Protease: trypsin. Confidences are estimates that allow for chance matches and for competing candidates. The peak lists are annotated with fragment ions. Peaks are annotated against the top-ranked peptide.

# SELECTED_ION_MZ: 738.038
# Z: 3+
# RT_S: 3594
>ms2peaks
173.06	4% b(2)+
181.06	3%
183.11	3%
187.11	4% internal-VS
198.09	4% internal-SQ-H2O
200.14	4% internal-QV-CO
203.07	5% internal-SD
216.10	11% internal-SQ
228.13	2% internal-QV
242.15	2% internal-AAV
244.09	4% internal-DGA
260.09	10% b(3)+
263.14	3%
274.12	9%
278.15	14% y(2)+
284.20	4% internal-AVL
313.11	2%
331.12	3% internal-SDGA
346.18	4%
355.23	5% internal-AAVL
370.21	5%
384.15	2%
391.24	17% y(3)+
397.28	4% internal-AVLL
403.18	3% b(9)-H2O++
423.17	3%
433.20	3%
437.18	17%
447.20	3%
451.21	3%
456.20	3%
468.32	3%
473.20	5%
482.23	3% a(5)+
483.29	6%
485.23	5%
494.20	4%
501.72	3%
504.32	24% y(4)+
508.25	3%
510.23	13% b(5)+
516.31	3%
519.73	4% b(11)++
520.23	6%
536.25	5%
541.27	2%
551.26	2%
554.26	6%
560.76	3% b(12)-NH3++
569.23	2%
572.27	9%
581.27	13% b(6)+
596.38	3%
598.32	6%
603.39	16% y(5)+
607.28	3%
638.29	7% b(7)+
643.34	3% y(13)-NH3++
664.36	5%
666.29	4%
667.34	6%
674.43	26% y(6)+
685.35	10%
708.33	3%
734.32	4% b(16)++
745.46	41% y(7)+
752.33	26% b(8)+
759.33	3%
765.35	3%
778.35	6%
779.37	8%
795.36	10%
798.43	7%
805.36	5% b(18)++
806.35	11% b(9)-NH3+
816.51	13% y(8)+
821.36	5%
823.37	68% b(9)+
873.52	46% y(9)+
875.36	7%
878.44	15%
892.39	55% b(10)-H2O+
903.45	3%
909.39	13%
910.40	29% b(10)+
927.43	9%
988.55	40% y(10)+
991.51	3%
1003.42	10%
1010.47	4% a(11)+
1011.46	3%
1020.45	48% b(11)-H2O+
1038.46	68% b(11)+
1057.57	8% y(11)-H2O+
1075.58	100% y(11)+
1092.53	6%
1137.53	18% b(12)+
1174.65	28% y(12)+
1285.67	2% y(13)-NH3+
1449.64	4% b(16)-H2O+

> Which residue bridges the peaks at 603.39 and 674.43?
Subtraction gives 71.04, which matches the residue mass of alanine (A) (71.04).

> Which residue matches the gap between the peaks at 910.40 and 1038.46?
Gap of 128.06 observed, consistent with residue mass 128.06 for glutamine (Q).

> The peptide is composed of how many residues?
It has 23 residues.

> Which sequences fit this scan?
DGSIHAGNASQVSDGAAAVLLMK
Posterior probability: 99%
Apparently also in the isolation window: LGEHNIDVLEGNEQFINAAK/3 at m/z 737.71, with 516.31 (y(5)+), 551.26 (b(5)+), 779.37 (b(7)+), 878.44 (b(8)+)